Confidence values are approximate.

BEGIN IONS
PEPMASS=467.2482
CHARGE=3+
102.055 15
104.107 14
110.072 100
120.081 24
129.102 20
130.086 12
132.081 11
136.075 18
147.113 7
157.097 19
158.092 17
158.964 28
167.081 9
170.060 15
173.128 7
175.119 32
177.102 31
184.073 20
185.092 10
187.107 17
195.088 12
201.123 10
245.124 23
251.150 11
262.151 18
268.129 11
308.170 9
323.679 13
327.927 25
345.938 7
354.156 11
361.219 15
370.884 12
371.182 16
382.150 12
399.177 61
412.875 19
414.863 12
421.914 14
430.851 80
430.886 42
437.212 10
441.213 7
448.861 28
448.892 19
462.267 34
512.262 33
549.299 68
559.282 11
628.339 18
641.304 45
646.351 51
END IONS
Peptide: (cam)-FGHLEIPSTVSR
Conf.: low, 55%
Next best: FGH(cam)LEIPSTVSR [very low, 15%]; something unlisted [very low, 30%]
The site of the modification is ambiguous.
What each peak is (top candidate): 102.055: immonium E; 110.072: immonium H; 120.081: immonium F; 157.097: internal PS-28; 158.092: y1-17; 167.081: internal PS-18; 173.128: internal TV-28; 175.119: y1; 177.102: a1; 185.092: internal PS; 187.107: internal VS; 195.088: internal GH; 201.123: internal TV; 245.124: y2-17; 251.150: internal HL; 262.151: y2; 308.170: internal GHL; 323.679: y6^2; 361.219: y3; 371.182: a3; 399.177: b3; 437.212: internal GHLE; 462.267: y4; 512.262: b4; 549.299: y5; 628.339: y6-18; 641.304: b5; 646.351: y6

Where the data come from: The sample originates from Rattus norvegicus. Sample conditions: method: nanoLC-MS/MS, data-dependent acquisition, label-free. The protein sample was treated with trypsin for digestion.